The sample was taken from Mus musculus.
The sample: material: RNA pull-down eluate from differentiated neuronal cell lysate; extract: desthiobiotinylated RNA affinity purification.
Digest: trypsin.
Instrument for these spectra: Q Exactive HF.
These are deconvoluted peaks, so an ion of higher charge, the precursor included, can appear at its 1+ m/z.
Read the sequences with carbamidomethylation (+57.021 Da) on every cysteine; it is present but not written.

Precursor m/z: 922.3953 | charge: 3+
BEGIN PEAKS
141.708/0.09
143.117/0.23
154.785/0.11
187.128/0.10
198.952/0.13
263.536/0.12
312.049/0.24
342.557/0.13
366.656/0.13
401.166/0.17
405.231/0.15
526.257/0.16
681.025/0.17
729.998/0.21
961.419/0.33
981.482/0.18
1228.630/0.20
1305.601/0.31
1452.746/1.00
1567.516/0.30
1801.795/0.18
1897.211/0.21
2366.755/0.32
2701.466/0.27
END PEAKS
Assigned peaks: {"y4+": 526.257, "y11+": 1305.601, "b4+": 401.166, "a2+": 143.117}
Call: GLDDLDTDADDGWAGLHEEVDYSEK 0.60